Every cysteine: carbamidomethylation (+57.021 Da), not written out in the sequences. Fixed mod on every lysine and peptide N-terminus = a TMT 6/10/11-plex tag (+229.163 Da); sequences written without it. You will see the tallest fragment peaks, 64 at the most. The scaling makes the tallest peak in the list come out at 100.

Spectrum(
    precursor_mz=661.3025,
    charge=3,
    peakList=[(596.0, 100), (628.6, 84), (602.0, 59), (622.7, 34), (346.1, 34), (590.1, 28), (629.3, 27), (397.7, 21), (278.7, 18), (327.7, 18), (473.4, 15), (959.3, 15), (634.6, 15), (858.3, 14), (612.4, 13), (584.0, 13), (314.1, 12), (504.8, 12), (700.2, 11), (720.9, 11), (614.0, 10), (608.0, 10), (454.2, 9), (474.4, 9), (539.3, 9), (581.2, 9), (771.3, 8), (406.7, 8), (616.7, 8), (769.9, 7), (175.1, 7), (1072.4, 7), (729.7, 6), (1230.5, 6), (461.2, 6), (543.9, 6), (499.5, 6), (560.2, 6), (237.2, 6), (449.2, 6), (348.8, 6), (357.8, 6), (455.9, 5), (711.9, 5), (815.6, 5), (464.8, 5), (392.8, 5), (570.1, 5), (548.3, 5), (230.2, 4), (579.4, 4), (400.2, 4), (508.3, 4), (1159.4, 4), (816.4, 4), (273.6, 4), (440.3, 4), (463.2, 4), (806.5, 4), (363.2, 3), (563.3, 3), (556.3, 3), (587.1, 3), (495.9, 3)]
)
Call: SRT(ph)ASLTSAAS(ph)VDGNR
Posterior probability: 0.80
Close rivals: S(ph)RTASLTSAAS(ph)VDGNR, probability 0.15
The doubt is over which residue is modified.
Source protein: Protein NDRG2 (NDRG2, Q9UN36) | Location: 328-343 | Protein's organism: Homo sapiens | Measured neutral mass: 1980.886 Da
What each peak is (first sequence): 175.1 is y1 | 346.1 is y3 | 461.2 is y4 | 560.2 is y5 | 473.4 is b2 | 237.2 is b2^2+ | 327.7 is b3^2+ | 363.2 is b4^2+ | 406.7 is b5^2+ | 711.9 is b11^2+ | 700.2 is y7-H3PO4 | 771.3 is y8-H3PO4 | 858.3 is y9-H3PO4 | 959.3 is y10-H3PO4 | 1072.4 is y11-H3PO4 | 1159.4 is y12-H3PO4 | 278.7 is b3-H3PO4^2+ | 314.1 is b4-H3PO4^2+ | 357.8 is b5-H3PO4^2+ | 464.8 is b7-H3PO4^2+ | 508.3 is b8-H3PO4^2+ | 548.3 is b8-H2O^2+ | 543.9 is b9-H3PO4^2+ | 584.0 is b9-H2O^2+ | 579.4 is b10-H3PO4^2+ | 769.9 is b13-H3PO4^2+ | 629.3 is y6-H3PO4 or y12^2+

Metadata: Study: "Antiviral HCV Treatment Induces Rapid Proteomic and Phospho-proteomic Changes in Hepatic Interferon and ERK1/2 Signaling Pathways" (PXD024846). Species of origin: Homo sapiens. Sample details: material: liver biopsy; clinical group: chronic hepatitis C virus infection; treatment: before and after direct-acting antiviral therapy mixed in TMT plex. Which instrument? Orbitrap Fusion. Fragment m/z values are accurate only to about 0.5.